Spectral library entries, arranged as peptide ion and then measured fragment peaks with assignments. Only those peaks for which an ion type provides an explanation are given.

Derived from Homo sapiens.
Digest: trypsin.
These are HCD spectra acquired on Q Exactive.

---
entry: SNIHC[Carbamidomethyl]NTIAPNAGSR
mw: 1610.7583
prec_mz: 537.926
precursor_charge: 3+
data:
  158.0918: 9  # y1-NH3
  175.1187: 35  # y1
  202.0818: 13  # b2
  283.1409: 10  # int(APN)
  292.6424: 9  # y6-NH3 2+
  301.1557: 34  # y6 2+
  319.1709: 9  # y3
  390.2096: 21  # y4
  414.1761: 11  # b7 2+
  452.2258: 14  # b4
  487.2225: 11  # y5-NH3
  504.2525: 35  # y5
  584.2733: 10  # y6-NH3
  601.3044: 100  # y6
  612.2562: 8  # b5
  672.3409: 52  # y7
  726.2958: 9  # b6
  785.4235: 9  # y8
  809.3308: 23  # b7-H2O
  827.3436: 26  # b7
How sure: confident, 99%